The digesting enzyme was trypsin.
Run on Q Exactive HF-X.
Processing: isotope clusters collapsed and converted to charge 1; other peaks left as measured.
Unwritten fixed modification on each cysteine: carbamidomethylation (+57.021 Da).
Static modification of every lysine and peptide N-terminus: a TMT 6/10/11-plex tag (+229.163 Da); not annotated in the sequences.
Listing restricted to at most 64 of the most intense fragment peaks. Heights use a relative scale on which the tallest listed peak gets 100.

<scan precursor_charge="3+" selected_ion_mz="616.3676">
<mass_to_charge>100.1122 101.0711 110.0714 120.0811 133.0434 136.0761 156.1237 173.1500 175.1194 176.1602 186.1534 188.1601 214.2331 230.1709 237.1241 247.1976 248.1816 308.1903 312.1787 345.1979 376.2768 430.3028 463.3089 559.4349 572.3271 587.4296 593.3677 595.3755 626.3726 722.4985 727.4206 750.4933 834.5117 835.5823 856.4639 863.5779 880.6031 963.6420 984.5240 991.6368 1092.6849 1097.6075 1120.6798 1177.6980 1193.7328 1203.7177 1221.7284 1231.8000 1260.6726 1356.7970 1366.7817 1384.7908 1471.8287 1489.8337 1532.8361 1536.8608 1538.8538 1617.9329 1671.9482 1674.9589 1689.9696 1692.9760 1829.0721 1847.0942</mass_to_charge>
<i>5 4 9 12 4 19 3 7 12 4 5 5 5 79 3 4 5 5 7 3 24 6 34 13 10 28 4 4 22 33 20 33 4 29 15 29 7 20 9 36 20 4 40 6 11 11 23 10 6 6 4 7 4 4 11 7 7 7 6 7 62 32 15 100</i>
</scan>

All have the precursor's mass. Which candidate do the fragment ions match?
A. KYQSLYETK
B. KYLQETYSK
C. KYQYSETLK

Candidate B: KYLQETYSK. Matches (b and y ions) = 6 for A, 16 for B and 6 for C.

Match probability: 0.99
Peak annotations: 376.28: y1 | 463.31: y2 | 626.37: y3 | 727.42: y4 | 856.46: y5 | 984.52: y6 | 1097.61: y7 | 1260.67: y8 | 587.43: b1 | 750.49: b2 | 863.58: b3 | 991.64: b4 | 1120.68: b5 | 1221.73: b6 | 1384.79: b7 | 1471.83: b8 | 1203.72: b6-H2O | 1366.78: b7-H2O | 559.43: a1 | 722.50: a2 | 835.58: a3 | 963.64: a4 | 1092.68: a5 | 1193.73: a6 | 1356.80: a7 | 1847.09: prec | 101.07: imm. Q | 136.08: imm. Y | 230.17: intact tag